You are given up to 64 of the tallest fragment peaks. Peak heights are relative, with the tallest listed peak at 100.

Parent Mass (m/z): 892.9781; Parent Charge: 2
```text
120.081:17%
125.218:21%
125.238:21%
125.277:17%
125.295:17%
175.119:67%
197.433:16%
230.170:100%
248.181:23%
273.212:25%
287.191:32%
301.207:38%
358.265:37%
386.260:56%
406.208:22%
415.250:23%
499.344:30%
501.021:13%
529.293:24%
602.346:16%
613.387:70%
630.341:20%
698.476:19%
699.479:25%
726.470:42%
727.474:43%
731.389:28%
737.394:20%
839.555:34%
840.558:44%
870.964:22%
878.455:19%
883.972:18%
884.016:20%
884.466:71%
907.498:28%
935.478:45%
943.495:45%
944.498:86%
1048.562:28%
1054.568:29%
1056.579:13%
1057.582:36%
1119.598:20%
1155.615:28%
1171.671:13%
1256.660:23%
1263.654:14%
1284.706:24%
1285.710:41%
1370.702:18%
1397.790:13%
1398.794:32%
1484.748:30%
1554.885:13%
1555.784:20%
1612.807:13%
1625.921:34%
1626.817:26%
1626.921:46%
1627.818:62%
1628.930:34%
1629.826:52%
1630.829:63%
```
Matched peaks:
m/z 175.119: y1+
m/z 737.394: y7+
m/z 907.498: y9+
m/z 1054.568: y10+
m/z 1155.615: y11+
m/z 1256.660: y12+
m/z 1370.702: y13+
m/z 1484.748: y14+
m/z 301.207: b1+
m/z 415.250: b2+
m/z 529.293: b3+
m/z 630.341: b4+
m/z 731.389: b5+
m/z 878.455: b6+
m/z 935.478: b7+
m/z 1048.562: b8+
m/z 1119.598: b9+
m/z 1263.654: b11+
m/z 406.208: y3-NH3+
m/z 273.212: a1+
m/z 602.346: a4+
m/z 883.972: precursor-H2O++
m/z 884.466: precursor-NH3++
m/z 120.081: Imm-F
m/z 230.170: whole tag
Proposed sequence: (+229.16)-ANNTTFGLASGVFTR [0.99]
Formula: C76[13C]4H126N21[15N]O24
Calculated mass: 1783.9420 Da
Error: -0.2 ppm
Intensity explained: 38%
Backbone bonds with an ion: 11 of 14
Protein: Aldehyde dehydrogenase 9 family, member A1a, tandem duplicate 1 (ALDH9A1, A0A8C5BB35)
Position in protein: 422-436
Taxon: Gadus morhua
Observed mass: 1783.942 Da
Order taken from the database: S10-G11, V12-T14
Likely also present: (+229.16)-GVINILPGSGSVVGQR (2+), giving b2+ 386.260, b3+ 499.344, b4+ 613.387, b5+ 726.470, b6+ 839.555, y10+ 943.495, y11+ 1056.579

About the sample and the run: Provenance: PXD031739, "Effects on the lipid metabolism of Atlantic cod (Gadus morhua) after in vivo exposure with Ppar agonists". Biological source: Gadus morhua. Sample conditions: material: liver. Enzymatic digestion was performed using trypsin. Spectra were acquired by HCD fragmentation; the instrument was Q Exactive.